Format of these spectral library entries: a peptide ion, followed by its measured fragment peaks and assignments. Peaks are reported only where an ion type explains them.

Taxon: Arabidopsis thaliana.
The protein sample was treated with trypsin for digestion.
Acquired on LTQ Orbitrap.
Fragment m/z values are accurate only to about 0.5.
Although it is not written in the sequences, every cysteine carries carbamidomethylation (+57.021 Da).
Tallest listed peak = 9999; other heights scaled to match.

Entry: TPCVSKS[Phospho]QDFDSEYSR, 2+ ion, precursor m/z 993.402
641.34[1117] y5, 642.43[324] y5 isotope, 673.30[715] b6, 742.32[115] b7-H3PO4, 756.30[275] y6, 845.63[1467] y14-H3PO4 2+, 886.15[1073] y7-NH3 or y14-NH3 2+, 894.46[1217] y14 2+, 903.30[669] y7, 944.41[9999] precursor-H3PO4 2+,
1146.37[264] y9, 1215.42[1104] y10-H3PO4, 1216.53[559] y10-H3PO4 isotope, 1247.48[158] b11-H3PO4, 1248.47[117] b11-H3PO4 isotope, 1313.59[289] y10, 1345.53[335] b11, 1346.62[131] b11 isotope, 1430.68[272] y12-H3PO4, 1529.71[162] y13-H3PO4
Posterior probability: 98%

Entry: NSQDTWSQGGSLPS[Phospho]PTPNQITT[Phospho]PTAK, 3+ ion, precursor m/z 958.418
416.41[402] y4, 445.23[217] b4, 546.22[247] b5, 576.02[839] y10 2+, 597.27[439] y5, 698.31[448] y6, 714.30[814] b6-H2O or b14-H3PO4 2+, 732.30[1559] b6, 758.07[1310] y14-H3PO4 2+ or y13 2+, 798.14[1299] y14-H2O 2+ or y14-NH3 2+,
806.93[9999] y14 2+, 811.45[574] y7, 863.47[2588] y15 2+, 906.96[1046] y16 2+, 925.98[4152] precursor-H3PO4 3+, 929.40[528] b8-H2O, 935.41[638] y17 2+, 1004.33[195] b9, 1027.94[572] y19 2+, 1032.07[601] b19 2+,
1053.68[216] y9, 1061.52[310] b10, 1071.39[4231] y20 2+, 1130.35[810] b11-H2O or b21-H2O 2+, 1148.44[731] b11, 1149.44[217] b11 isotope, 1150.56[564] y10, 1164.62[1160] y21 2+, 1243.53[2357] b12-H2O, 1244.68[846] b12-H2O isotope,
1261.47[3027] b12, 1262.43[742] b12 isotope, 1705.71[256] b16-H2O, 1723.56[242] b16
Posterior probability: 85%
Other candidates: NSQDTWSQGGSLPS[Phospho]PTPNQITTPT[Phospho]AK (5%)